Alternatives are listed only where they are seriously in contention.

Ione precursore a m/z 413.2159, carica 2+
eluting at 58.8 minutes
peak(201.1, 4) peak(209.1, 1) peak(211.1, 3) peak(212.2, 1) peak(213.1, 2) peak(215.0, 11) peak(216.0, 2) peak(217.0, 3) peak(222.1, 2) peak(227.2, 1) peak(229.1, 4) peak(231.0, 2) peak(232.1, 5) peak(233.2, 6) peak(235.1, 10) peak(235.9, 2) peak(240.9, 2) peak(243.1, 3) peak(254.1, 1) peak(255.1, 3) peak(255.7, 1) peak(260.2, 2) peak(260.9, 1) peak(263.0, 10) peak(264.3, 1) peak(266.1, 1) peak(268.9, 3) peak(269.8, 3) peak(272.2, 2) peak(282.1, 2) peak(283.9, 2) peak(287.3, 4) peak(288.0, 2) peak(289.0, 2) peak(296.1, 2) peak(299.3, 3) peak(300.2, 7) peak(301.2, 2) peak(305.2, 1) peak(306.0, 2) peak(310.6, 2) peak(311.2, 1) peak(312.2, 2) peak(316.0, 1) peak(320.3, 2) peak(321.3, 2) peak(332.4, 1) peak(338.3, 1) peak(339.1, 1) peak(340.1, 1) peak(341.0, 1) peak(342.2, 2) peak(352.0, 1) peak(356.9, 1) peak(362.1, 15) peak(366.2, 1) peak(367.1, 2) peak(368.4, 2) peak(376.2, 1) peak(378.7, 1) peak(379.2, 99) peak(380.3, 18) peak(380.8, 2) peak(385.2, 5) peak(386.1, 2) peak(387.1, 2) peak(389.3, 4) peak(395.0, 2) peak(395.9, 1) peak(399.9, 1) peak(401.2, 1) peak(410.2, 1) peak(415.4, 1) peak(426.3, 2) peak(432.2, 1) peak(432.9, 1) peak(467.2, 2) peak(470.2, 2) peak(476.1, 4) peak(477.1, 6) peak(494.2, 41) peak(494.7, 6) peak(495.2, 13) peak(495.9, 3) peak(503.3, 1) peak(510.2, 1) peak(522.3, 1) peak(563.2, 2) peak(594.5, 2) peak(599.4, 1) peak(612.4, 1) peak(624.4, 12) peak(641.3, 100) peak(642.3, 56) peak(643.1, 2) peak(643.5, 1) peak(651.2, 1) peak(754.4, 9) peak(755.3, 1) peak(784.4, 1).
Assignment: ALFDFGR (prob. 0.99)
Modifications: none
Mass error: -1.0 ppm
Intensity explained: 52%
Cleavages seen: 5 of 6
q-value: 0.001
Precursor neutral mass: 824.417 Da
Peak identities:
y2: 232.1
y3-NH3: 362.1
y3: 379.2
y3 13C: 380.3
y4-H2O: 476.1
y4: 494.2
y5-NH3: 624.4
y5: 641.3
y6: 754.4
y6 13C: 755.3

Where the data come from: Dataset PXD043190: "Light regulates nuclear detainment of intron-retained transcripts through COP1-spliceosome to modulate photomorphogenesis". The origin of the sample is Arabidopsis thaliana. Recorded for this sample: genotype: DCS5 overexpression (YFP tag); treatment: immunoprecipitation bait DCS5 (YFP tag). Proteins were digested with trypsin. Fragmentation by HCD; spectra measured on Orbitrap Fusion. Expect fragment mass errors of up to 0.5 m/z.